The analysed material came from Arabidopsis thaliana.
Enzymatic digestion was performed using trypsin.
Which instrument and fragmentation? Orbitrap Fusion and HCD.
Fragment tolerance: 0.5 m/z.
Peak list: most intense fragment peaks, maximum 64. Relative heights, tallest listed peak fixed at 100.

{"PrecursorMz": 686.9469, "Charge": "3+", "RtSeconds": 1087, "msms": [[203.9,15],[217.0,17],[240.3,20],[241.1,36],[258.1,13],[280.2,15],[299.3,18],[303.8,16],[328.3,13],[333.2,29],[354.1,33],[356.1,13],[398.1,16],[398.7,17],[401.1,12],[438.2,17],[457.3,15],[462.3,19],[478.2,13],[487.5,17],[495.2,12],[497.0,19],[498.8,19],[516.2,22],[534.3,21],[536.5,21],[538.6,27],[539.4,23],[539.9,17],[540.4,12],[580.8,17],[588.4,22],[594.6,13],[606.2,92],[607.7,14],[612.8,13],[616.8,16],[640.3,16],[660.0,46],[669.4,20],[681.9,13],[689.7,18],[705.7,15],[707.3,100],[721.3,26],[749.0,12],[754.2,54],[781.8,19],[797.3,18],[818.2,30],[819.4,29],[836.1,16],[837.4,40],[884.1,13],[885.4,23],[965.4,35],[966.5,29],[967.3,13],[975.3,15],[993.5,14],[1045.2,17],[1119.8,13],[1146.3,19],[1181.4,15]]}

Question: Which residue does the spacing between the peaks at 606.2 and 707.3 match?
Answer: The interval measures 101.1 and matches threonine (T), residue mass 101.0.

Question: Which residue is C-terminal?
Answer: Lysine, symbol K.

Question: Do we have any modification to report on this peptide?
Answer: Yes, specifically oxidation on M4.

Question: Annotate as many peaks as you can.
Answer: 333.2 (y3 +EGK), 462.3 (y4 +E), 606.2 (y6 +GS), 303.8 (y6(2+)), 707.3 (y7 +T), 354.1 (y7(2+)), 965.4 (y9 +EE), 1181.4 (y11 +DT), 837.4 (y15(2+)), 516.2 (b4-NH3), 975.3 (b8-H2O), 721.3 (a6)

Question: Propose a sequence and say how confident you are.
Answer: QKEM(+15.99)SEEDTEETGSEEGK (secure, 99%)